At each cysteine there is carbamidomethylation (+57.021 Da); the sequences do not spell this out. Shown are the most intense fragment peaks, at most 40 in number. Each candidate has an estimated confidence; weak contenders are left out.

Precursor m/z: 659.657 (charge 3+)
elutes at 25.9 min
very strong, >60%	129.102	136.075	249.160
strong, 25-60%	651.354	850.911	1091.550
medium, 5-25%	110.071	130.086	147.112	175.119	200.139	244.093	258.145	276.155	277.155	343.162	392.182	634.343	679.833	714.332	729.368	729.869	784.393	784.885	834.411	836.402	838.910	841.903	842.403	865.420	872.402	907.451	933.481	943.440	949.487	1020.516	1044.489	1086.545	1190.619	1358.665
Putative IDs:
1. YLDQVSNAHLSDETKEK [almost certain, 99%]
Mods: none | Formula: C84H133N23O32 | Matched intensity: 74% | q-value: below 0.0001
Peak annotations: imm H 110.071, y1-H2O+ 129.102, y1-NH3+ 130.086, imm Y 136.075, y1+ 147.112, int(DQ) 244.093, a2+ 249.160, y2-H2O+ 258.145, y2+ 276.155, b2+ 277.155, int(DQV) 343.162, b3+ 392.182, y5+ 634.343, y12++ 679.833, y13++ 729.368, y13++ isotope 729.869, y14-H2O++ 784.393, y14-NH3++ 784.885, y7+ 836.402, y15-H2O++ 841.903, b15-H2O++ 842.403, y15++ 850.911, y16++ 907.451, y8+ 949.487, y9+ 1086.545, y12+ 1358.665
Likely co-fragmented peptide: QFTASASYDTTK/2 at m/z 660.31, with y6+ 714.332, y8+ 872.402, y9+ 943.440, y10+ 1044.489

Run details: Sample: Prevotella intermedia ATCC 25611 = DSM 20706. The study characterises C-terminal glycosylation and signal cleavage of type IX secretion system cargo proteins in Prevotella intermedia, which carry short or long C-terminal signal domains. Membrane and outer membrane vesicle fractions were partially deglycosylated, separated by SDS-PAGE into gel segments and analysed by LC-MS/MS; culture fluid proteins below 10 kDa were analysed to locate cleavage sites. Recorded for this sample: strain: ATCC 25611; medium: brain-heart infusion and tryptic soy broth with hemin, vitamin K and cysteine; time: 24 h growth. Peptides were generated by digestion with trypsin. The peptides were measured on Orbitrap Fusion Lumos.